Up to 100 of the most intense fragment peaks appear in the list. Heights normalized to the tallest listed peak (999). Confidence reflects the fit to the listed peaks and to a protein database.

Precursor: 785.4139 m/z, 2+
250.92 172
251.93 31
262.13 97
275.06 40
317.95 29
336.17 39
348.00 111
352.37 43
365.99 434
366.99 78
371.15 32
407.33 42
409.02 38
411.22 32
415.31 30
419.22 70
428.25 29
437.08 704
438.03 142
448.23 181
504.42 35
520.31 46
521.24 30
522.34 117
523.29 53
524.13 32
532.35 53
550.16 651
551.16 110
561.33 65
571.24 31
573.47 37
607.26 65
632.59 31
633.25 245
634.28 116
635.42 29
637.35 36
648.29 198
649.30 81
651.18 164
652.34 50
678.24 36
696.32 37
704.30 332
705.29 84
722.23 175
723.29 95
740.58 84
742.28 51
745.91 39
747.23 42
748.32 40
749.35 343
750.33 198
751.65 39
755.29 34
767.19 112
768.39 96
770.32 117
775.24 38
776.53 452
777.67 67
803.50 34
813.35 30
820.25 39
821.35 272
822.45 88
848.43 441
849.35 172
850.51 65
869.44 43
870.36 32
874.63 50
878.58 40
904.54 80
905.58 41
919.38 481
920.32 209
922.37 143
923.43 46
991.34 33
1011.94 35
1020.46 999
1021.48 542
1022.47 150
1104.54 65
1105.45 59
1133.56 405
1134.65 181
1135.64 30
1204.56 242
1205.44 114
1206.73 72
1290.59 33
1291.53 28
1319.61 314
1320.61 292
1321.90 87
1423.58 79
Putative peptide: (+26.02)-SHDALTAVTSLSVDK (favoured)
Fragment matches: 1020.46: y(10), 437.08: b(4), 550.16: b(5), 1021.48: y(10) iso1, 919.38: y(9), 776.53: precursor-H2O^2+, 848.43: y(8), 365.99: b(3), 1133.56: y(11), 749.35: y(7), 704.30: b(7)-H2O, 1319.61: y(13), 1320.61: y(13) iso1, 821.35: b(8), 633.25: b(6)-H2O, 1204.56: y(12), 920.32: y(9) iso1, 750.33: y(7) iso1, 648.29: y(6), 448.23: y(4), 1134.65: y(11) iso1, 722.23: b(7), 250.92: b(2), 849.35: y(8) iso1, 651.18: b(6), 922.37: b(9), 438.03: b(4) iso1, 634.28: b(6)-H2O iso1, 1205.44: y(12) iso1, 348.00: b(3)-H2O, 551.16: b(5) iso1, 262.13: y(2), 723.29: b(7) iso1, 822.45: b(8) iso1, 705.29: b(7)-H2O iso1, 649.30: y(6) iso1, 1423.58: b(14), 366.99: b(3) iso1, 419.22: b(4)-H2O, 561.33: y(5), 1104.54: b(11)-H2O, 652.34: b(6) iso1, 923.43: b(9) iso1, 409.02: a(4), 991.34: b(10)-H2O, 1290.59: b(13)-H2O, 1291.53: b(13)-H2O iso1

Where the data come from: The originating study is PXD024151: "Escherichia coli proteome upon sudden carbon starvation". Material from Escherichia coli was analysed. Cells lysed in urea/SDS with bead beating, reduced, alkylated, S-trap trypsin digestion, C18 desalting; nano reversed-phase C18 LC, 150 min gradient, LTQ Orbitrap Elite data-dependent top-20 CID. Experimental condition: material: cells. Cleavage enzyme: trypsin. Tandem mass spectra were obtained on LTQ Orbitrap Elite by means of CID fragmentation. Fragment m/z values are accurate only to about 0.5.